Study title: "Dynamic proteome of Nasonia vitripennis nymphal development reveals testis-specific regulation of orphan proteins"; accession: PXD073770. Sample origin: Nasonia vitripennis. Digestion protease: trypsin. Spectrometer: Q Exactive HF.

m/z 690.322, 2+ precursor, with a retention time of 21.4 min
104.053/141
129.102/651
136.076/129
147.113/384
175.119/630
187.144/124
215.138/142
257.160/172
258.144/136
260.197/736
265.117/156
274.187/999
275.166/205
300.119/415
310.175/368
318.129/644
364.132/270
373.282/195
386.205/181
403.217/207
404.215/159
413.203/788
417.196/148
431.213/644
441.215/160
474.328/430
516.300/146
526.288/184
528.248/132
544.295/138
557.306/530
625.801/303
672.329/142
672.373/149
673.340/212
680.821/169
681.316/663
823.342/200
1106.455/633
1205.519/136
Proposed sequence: EYMNREPGEVR 0.90
Mods: none
Elemental formula: C57H90N18O20S
Explained intensity: 38%
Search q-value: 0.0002
Protein match: Ubiquitin carboxyl-terminal hydrolase (100118820, A0A7M7TE66)
Protein positions: 206-216
Precursor neutral mass: 1378.629 Da
Stretches of unproven order: Y2-E6, P7-E9
Marked peaks:
104.053/141 <imm M>
129.102/651 <unassigned>
136.076/129 <imm Y>
147.113/384 <unassigned>
175.119/630 <y1>
187.144/124 <unassigned>
215.138/142 <unassigned>
257.160/172 <y2-17>
258.144/136 <unassigned>
260.197/736 <unassigned>
265.117/156 <a2>
274.187/999 <y2>
275.166/205 <unassigned>
300.119/415 <unassigned>
310.175/368 <unassigned>
318.129/644 <unassigned>
364.132/270 <unassigned>
373.282/195 <unassigned>
386.205/181 <y3-17>
403.217/207 <unassigned>
404.215/159 <unassigned>
413.203/788 <unassigned>
417.196/148 <unassigned>
431.213/644 <unassigned>
441.215/160 <unassigned>
474.328/430 <unassigned>
516.300/146 <unassigned>
526.288/184 <unassigned>
528.248/132 <unassigned>
544.295/138 <unassigned>
557.306/530 <y5>
625.801/303 <y10(2+)>
672.329/142 <unassigned>
672.373/149 <unassigned>
673.340/212 <unassigned>
680.821/169 <unassigned>
681.316/663 <precursor-18(2+)>
823.342/200 <b6>
1106.455/633 <b9>
1205.519/136 <b10>